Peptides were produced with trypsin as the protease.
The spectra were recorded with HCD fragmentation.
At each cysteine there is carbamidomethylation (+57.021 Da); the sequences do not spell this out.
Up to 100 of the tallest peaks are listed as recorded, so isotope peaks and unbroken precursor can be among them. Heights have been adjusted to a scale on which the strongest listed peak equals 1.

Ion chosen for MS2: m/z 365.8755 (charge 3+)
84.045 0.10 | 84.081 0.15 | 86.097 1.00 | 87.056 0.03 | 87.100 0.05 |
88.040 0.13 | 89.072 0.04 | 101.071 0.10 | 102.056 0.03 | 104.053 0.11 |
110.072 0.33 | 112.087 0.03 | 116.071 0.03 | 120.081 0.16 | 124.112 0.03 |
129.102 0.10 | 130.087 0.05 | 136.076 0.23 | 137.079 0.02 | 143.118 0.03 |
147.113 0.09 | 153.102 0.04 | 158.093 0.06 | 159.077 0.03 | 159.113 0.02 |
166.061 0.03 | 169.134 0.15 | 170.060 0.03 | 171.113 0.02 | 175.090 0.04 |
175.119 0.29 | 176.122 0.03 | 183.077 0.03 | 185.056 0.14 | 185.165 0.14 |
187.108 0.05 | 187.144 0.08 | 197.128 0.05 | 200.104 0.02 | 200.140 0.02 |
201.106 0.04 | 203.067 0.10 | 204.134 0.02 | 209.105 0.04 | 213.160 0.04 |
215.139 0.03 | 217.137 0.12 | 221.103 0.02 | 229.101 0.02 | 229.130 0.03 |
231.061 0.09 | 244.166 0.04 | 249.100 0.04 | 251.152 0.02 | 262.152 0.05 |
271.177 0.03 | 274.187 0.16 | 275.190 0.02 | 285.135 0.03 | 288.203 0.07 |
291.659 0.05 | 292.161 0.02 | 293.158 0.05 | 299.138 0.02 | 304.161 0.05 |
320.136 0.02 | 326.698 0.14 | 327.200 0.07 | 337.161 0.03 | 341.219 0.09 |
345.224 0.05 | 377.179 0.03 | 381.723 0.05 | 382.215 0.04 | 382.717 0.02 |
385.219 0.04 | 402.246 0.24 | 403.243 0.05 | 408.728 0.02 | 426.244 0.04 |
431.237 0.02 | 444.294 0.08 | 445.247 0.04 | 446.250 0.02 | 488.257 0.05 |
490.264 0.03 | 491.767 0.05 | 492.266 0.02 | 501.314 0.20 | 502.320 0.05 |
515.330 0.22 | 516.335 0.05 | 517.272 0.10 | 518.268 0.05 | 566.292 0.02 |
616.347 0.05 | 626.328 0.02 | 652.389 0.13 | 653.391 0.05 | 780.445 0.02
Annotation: y1+ +R at 175.119 | y3+ +VA at 345.224 | y4+ +V at 444.294 | y5+ +A at 515.330 | y6+ +H at 652.389 | y6++ at 326.698 | y7+ +Q at 780.445 | y8++ +A at 426.244 | y9++ +M at 491.767 | y1-NH3+ at 158.093 | y2-NH3+ at 229.130 | y7-NH3++ at 382.215 | a2+ at 217.137 | internal AQH at 337.161 | internal AVVA at 341.219 | imm. Q-NH3 at 84.045 | imm. L/I at 86.097 | imm. Q at 101.071 | imm. M at 104.053 | imm. H at 110.072 | imm. R-NH3 at 112.087 | imm. L/I M+1 at 87.100 | y1+ M+1 at 176.122 | y6++ M+1 at 327.200 | y7-NH3++ M+1 at 382.717 | y9++ M+1 at 492.266 | y5+ M+1 at 516.335 | y6+ M+1 at 653.391
Candidates, best first:
- IMAQHAVVAR | very high, 99%
Mass error: +2.5 ppm
Share of listed intensity explained: 44%
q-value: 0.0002
Observed mass: 1094.605 Da
Order not shown by the fragments: V8-A9